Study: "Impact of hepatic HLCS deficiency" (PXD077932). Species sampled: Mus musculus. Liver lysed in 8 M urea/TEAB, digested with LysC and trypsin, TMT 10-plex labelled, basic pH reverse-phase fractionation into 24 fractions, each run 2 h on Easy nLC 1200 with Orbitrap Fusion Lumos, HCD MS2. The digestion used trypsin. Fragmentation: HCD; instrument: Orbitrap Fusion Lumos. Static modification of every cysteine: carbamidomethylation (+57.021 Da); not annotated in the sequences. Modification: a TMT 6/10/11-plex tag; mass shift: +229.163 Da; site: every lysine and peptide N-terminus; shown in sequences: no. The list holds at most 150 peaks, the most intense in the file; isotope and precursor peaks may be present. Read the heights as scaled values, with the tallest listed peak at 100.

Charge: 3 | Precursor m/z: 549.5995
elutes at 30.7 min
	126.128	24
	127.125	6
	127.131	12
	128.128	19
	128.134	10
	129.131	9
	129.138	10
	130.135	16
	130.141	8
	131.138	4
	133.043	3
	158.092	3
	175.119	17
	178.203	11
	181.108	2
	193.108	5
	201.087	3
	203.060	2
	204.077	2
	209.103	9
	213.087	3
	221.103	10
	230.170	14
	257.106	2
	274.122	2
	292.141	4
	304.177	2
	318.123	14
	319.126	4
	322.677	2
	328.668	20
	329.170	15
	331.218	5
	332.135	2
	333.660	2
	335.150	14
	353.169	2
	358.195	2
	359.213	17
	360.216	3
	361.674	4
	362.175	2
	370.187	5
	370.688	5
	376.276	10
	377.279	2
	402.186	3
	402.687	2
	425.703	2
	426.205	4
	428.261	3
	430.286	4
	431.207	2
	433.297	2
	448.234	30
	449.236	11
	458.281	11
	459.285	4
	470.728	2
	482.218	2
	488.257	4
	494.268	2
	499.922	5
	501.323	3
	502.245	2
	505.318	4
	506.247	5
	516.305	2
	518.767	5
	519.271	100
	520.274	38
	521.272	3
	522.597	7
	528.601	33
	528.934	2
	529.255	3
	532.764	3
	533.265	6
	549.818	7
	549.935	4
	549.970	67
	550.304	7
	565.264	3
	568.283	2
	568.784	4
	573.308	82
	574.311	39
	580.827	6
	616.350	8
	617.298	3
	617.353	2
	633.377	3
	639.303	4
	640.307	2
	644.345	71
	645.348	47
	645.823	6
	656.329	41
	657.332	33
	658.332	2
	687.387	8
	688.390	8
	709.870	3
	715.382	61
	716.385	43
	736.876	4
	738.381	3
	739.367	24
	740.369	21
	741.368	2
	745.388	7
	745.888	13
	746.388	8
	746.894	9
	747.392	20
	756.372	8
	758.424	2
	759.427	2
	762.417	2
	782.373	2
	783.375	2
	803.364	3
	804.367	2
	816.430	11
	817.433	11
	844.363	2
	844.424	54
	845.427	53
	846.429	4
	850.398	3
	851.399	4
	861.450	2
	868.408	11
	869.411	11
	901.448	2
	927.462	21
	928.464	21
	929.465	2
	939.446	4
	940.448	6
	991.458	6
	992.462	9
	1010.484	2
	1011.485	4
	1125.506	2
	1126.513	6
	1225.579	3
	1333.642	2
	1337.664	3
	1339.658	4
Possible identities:
1) EVDAAEM[Oxidation]HAICR - near certain, 99%
Modified residues: oxidation on M7 | Bonds covered: 11 of 11 | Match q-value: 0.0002 | Protein: Extracellular superoxide dismutase [Cu-Zn] (Sod3, O09164) | Protein positions: 67-78 | Species: Mus musculus | Order taken from the database: none
Marked peaks: y4 (519.271); b3 (573.308); b4 (644.345); b5 (715.382); b6 (844.424); b6 13C (845.427); b4 13C (645.348); b5 13C (716.385); y5 (656.329); b3 13C (574.311); y4 13C (520.274); y5 13C (657.332); y3 (448.234); y6-CH4SO (739.367); reporter (126.128); b7-CH4SO (927.462); y6-CH4SO 13C (740.369); b7-CH4SO 13C (928.464); y5^2+ (328.668); reporter (128.128); y1 (175.119); b1 (359.213); reporter (130.135); y5^2+ 13C (329.170); y2-NH3 (318.123); cleaved tag (230.170); y2 (335.150); reporter (127.131); b2 (458.281); y7-CH4SO 13C (869.411); a6 (816.430); a6 13C (817.433); y3 13C (449.236); y7-CH4SO (868.408); reporter (128.134); reporter (129.138); int(HA) (209.103); reporter (129.131); reporter (130.141); a5 (687.387); a4 (616.350); reporter (127.125); b7 (991.458); y6-CH4SO^2+ (370.187); a1 (331.218); reporter (131.138); y8-CH4SO (939.446); a2 (430.286); b2 13C (459.285); y5-NH3 (639.303); b6 13C2 (846.429); y2-NH3 13C (319.126); y6^2+ (402.186); int(AE) (201.087); y6 (803.364); y1-NH3 (158.092); immonium C(cam) (133.043); b1 13C (360.216); y4 13C2 (521.272); y5 13C2 (658.332); y6-CH4SO 13C2 (741.368); y6 13C (804.367); y5-NH3 13C (640.307); int(HA-CO) (181.108); y4-NH3 (502.245); y3-NH3 (431.207); a4 13C (617.353); y6^2+ 13C (402.687); int(HAIC) (482.218); y10-CH4SO (1125.506); int(IC) (274.122); b7-CH4SO 13C2 (929.465); y9-CH4SO (1010.484)